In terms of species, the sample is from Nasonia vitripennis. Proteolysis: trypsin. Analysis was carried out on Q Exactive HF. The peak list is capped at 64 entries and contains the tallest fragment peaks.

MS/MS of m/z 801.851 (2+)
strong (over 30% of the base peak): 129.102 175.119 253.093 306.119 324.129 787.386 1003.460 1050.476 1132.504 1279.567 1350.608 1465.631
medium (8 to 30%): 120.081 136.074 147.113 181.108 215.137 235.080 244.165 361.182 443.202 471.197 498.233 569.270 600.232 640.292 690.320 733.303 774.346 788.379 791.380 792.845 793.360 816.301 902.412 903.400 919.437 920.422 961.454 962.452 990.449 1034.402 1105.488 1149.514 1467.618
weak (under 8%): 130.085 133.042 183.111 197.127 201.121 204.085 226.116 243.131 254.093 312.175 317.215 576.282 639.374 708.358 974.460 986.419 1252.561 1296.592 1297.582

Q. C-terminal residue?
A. Arginine, R.

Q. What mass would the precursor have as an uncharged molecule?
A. 1601.687 Da; that is (m/z − 1.00728) times 2.

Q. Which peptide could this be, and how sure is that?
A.
1. HDAFETDFAAHGER	0.99

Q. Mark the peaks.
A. y1+ (175.119); y3+ (361.182); y4+ (498.233); y5+ (569.270); y7+ (787.386); y8+ (902.412); y9+ (1003.460); y10+ (1132.504); y11+ (1279.567); y11++ (640.292); y12+ (1350.608); y13+ (1465.631); b2+ (253.093); b3+ (324.129); b4+ (471.197); b5+ (600.232); b7+ (816.301); b9+ (1034.402); y8-NH3++ (443.202); y9-NH3+ (986.419); b2-H2O+ (235.080); b3-H2O+ (306.119); precursor-H2O++ (792.845); imm(F) (120.081)

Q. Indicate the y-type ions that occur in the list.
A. y1, y3, y4, y5, y7, y8, y9, y10, y11, y12 and y13.

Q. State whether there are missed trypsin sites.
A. It has none.